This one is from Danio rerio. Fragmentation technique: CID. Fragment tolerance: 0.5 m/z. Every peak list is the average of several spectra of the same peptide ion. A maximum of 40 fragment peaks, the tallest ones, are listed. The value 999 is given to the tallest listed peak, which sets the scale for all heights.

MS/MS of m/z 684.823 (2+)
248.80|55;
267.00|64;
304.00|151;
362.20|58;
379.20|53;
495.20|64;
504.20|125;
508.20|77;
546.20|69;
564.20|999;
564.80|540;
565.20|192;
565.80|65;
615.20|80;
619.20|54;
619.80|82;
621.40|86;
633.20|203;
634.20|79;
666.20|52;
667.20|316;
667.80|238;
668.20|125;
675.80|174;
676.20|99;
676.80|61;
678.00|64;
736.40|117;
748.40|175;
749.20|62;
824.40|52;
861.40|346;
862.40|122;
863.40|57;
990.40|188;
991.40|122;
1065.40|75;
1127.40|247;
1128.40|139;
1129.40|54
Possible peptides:
  LQHELDEAEER, 99%
Modified residues: none | Monoisotopic mass: 1367.6317 Da | Share of listed intensity explained: 61% | Residues the ladder does not order: L1-Q2, A8-E9, E10-R11
Annotation:
304.00: y2
362.20: b3-NH3
379.20: b3
504.20: y4
508.20: b4
564.20: y9²⁺
615.20: y5-H2O
619.20: y10-H2O²⁺
621.40: b5
633.20: y5
634.20: y5+i
675.80: precursor-H2O²⁺
736.40: b6
748.40: y6
861.40: y7
862.40: y7+i
990.40: y8
991.40: y8+i
1065.40: b9
1127.40: y9
1128.40: y9+i